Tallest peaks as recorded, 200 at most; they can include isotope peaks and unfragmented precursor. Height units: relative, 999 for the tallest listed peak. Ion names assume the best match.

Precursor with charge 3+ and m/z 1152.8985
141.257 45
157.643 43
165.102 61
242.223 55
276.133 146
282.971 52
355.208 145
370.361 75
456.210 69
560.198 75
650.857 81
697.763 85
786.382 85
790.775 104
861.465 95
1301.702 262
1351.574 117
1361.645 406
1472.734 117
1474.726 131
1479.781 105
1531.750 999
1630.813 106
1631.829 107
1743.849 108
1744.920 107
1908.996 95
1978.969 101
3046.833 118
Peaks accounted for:
b2: 276.133
y3: 355.208
y12: 1361.645
y13: 1474.726
y14: 1531.750
y15: 1630.813
y15 iso1: 1631.829
Likeliest peptide: FQSSAVMALQEASEAYLVGLFEDTNLCAIHAK (0.60); else anything else (0.40)
Neutral mass: 3455.674 Da

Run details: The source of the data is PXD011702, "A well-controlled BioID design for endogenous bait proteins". This one is from Homo sapiens. Conditions of this sample: strain: HCT116; material: cells; treatment: doxorubicin and biotin; dose: doxorubicin 1 µM; biotin 50 µM; time: 24 h; medium: McCoy's 5A with dialyzed FBS; extract: streptavidin enrichment of biotinylated proteins. The proteins underwent trypsin digestion. The instrument was Q Exactive. The peak lists were processed by MaxQuant, which moves fragments of known charge to their 1+ m/z.